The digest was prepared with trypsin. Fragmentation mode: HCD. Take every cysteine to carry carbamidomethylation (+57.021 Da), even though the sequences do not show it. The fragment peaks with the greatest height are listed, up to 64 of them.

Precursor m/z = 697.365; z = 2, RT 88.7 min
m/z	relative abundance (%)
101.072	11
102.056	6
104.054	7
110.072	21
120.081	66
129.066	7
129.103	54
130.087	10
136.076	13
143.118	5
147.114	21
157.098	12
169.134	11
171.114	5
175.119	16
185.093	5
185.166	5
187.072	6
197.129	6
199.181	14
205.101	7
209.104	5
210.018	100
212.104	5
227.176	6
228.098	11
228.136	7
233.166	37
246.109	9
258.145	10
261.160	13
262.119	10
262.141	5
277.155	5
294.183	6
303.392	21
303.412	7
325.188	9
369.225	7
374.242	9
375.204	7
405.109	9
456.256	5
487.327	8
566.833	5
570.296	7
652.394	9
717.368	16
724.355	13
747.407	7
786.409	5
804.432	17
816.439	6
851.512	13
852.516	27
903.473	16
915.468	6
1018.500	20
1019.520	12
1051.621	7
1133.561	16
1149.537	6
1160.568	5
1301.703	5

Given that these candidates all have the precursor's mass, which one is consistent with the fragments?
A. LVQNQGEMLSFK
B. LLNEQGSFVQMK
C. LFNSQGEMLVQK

It's C: LFNSQGEMLVQK. Matched ions (b and y): 2 for A, 2 for B and 9 for C.

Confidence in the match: 99%
Annotated peaks: 101.072: imm Q | 102.056: imm E | 104.054: imm M | 120.081: imm F | 129.103: y1-H2O+ | 130.087: y1-NH3+ | 147.114: y1+ | 233.166: a2+ | 258.145: y2-NH3+ | 261.160: b2+ | 374.242: y3+ | 375.204: b3+ | 487.327: y4+ | 747.407: y6+ | 804.432: y7+ | 915.468: y8-NH3+ | 1019.520: y9+ | 1133.561: y10+